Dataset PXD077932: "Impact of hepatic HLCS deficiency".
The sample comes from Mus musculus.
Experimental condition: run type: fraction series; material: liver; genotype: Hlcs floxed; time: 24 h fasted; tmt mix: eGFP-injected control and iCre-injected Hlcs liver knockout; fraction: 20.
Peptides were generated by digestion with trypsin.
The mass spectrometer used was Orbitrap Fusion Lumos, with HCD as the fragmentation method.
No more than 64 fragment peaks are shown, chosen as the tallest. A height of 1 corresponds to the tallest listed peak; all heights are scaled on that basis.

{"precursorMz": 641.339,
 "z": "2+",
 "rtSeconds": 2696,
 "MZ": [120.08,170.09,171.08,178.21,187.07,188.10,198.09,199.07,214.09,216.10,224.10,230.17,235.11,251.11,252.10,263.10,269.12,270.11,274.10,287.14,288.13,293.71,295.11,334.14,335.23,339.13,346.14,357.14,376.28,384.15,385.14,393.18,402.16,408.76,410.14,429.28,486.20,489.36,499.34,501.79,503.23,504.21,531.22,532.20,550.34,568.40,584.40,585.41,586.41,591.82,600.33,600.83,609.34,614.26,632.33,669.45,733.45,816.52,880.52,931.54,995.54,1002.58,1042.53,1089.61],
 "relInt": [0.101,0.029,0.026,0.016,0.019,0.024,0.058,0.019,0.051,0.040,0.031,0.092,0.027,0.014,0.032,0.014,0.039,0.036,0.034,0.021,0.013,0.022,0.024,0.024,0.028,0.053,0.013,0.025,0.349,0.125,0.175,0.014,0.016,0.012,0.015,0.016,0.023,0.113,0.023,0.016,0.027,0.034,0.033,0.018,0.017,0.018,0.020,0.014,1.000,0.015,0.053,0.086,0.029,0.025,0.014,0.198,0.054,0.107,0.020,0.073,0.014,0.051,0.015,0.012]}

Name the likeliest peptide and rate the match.
QSADFM(ox)PLK(tmt)
Conf.: near certain, 99%
Not ruled out: none found

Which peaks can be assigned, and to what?
120.08 [F immonium]; 187.07 [int. AD]; 188.10 [a2]; 198.09 [b2-H2O]; 199.07 [b2-NH3]; 216.10 [b2]; 230.17 [whole tag]; 235.11 [int. DF-CO]; 263.10 [int. DF]; 269.12 [b3-H2O]; 270.11 [b3-NH3]; 274.10 [int. SAD]; 287.14 [b3]; 295.11 [int. FM(ox)]; 334.14 [int. ADF]; 376.28 [y1]; 384.15 [b4-H2O]; 385.14 [b4-NH3]; 402.16 [b4]; 410.14 [int. DFM(ox)]; 489.36 [y2]; 531.22 [b5-H2O]; 532.20 [b5-NH3]; 568.40 [y3-H2O]; 586.41 [y3]; 609.34 [parent-CH4SO++]; 632.33 [parent-H2O++]; 669.45 [y4-CH4SO]; 733.45 [y4]; 816.52 [y5-CH4SO]; 880.52 [y5]; 931.54 [y6-CH4SO]; 995.54 [y6]; 1002.58 [y7-CH4SO]; 1089.61 [y8-CH4SO]

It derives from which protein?
Atypical kinase COQ8A, mitochondrial (Coq8a, Q60936), residues 299 to 307.

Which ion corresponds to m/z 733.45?
It is y4 at m/z 733.45: the last 4 residues (MPLK), charge 1+.

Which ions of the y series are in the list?
y1, y2, y3, y4, y5 and y6.